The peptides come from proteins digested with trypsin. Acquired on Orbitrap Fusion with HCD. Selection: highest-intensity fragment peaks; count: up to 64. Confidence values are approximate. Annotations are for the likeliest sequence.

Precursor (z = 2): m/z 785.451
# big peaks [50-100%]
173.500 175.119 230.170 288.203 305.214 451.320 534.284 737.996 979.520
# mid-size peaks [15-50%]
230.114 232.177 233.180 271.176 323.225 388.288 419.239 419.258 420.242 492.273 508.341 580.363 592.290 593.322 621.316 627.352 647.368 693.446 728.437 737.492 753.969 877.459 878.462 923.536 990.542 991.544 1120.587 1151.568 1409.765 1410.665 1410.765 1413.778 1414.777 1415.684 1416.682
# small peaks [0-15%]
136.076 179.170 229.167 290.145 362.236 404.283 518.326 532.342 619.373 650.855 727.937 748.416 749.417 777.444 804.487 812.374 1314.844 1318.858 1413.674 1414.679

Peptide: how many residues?
8 residues long.

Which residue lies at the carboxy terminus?
Lysine, symbol K.

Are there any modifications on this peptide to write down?
Yes, record a TMTpro tag on the N-terminus and a TMTpro tag on K8.

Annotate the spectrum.
451.32 → y1+ +K[TMTpro]
580.36 → y2+ +E
693.45 → y3+ +I
923.54 → y5+ +TE
419.26 → b1+ +[TMTpro]-N
534.28 → b2+ +D
647.37 → b3+ +L
748.42 → b4+ +T
877.46 → b5+ +E
990.54 → b6+ +I
619.37 → a3+
305.21 → cleaved tag

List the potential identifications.
1) [TMTpro]-NDLTEIEK[TMTpro] [0.99]